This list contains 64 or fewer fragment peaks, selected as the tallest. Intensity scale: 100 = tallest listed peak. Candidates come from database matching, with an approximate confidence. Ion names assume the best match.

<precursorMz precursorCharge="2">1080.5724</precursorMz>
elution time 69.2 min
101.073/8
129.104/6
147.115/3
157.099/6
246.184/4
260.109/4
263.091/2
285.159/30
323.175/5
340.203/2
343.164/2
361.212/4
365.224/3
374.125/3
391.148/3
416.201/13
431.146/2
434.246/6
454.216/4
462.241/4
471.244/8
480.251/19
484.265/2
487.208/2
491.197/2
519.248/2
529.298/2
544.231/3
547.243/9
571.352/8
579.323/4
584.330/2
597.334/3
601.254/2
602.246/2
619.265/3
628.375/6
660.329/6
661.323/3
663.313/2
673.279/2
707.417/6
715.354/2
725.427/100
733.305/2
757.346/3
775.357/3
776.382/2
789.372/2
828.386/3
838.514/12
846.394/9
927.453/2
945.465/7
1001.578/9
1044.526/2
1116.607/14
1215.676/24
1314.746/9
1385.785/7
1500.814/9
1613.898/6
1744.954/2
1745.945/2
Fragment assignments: immonium Q 101.073, a2 129.104, y1 147.115, b2 157.099, y2 246.184, internal QM 260.109, internal MM 263.091, b3 285.159, y3 361.212, internal LPGP 365.224, b4 416.201, internal PGPLD 480.251, a5 519.248, b5 547.243, y5 571.352, internal PGPLDV 579.323, y6 628.375, b6 660.329, y7-H2O 707.417, y7 725.427, b7-H2O 757.346, b7 775.357, b8-H2O 828.386, y8 838.514, b8 846.394, b9-H2O 927.453, b9 945.465, y9 1001.578, b10 1044.526, y10 1116.607, y11 1215.676, y12 1314.746, y13 1385.785, y14 1500.814, y15 1613.898, y16 1744.954, y16 iso1 1745.945
Best candidate: GVQMMLDAVVDYLPGPLDVK
ID confidence: firm, 99%
Not ruled out: -
Modifications: none
Molecular formula: C97H158N22O29S2
Mass error: +13.7 ppm
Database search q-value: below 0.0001

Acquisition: Sample details: material: bacterial cells; medium: meat simulation medium; time: exponential growth phase. The proteins had been digested by trypsin. Which instrument and fragmentation? Q Exactive HF-X and HCD.